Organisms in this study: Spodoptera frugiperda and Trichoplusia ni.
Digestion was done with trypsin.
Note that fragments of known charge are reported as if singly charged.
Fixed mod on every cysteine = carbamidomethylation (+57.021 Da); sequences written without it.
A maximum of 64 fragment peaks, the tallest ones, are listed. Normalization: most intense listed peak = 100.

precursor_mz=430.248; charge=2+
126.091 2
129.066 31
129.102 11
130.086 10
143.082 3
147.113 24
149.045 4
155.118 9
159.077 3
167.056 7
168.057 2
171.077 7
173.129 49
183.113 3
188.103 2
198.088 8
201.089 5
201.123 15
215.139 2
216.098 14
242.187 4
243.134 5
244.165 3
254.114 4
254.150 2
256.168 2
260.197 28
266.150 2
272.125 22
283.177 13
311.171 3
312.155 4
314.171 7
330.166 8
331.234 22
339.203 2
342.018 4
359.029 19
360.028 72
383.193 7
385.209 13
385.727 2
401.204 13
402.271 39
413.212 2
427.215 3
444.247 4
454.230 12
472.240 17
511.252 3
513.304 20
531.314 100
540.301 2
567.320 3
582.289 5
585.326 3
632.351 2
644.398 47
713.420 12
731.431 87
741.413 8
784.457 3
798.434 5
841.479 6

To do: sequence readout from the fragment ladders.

In neutral form, the 2+ precursor at m/z 430.248 has a mass of 858.481 Da.

y ions, from the C-terminus, starting at water plus a proton (19.018):
y1 147.113: +128.095 = K
y2 260.197: +113.084 = L/I
y3 331.234: +71.037 = A
y4 402.271: +71.037 = A
y5 531.314: +129.043 = E
y6 644.398: +113.084 = L/I
y7 731.431: +87.033 = S
What is left from the last y ion to MH+: 128.06 = a gap that fits Q, or A + G (order open)

b ions: N-terminus first, starting mass one proton (1.007):
b ion 129.066: +128.059 = a gap that fits Q, or A + G (order open)
b ion 216.098: +87.032 = S

So far the sequence reads [128.059]SLEAALK, with masses in place of the unread parts. L stands for leucine or isoleucine, which have the same mass.

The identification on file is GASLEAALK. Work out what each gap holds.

GA accounts for the 128.059 gap (calc. 128.059).
Whole peptide: calculated 858.481 Da, measured 858.481.

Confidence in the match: 99%
Ions assigned:
b2	129.066
y1-H2O	129.102
y1-NH3	130.086
int AA	143.082
y1	147.113
int AS	159.077
int SL-CO	173.129
int SL-H2O	183.113
a3	188.103
b3-H2O	198.088
int EA	201.089
int SL	201.123
int LE-CO	215.139
b3	216.098
y2-H2O	242.187
int LE	243.134
int EAA-H2O	254.114
int AAL	256.168
y2	260.197
int EAA	272.125
b4-H2O	311.171
int SLE-H2O	312.155
int LEA	314.171
int SLE	330.166
y3	331.234
int LEAA	385.209
int ASLE	401.204
y4	402.271
b6-H2O	511.252
y5-H2O	513.304
y5	531.314
b7-H2O	582.289
y6	644.398
y7-H2O	713.420
y7	731.431
y8-H2O	784.457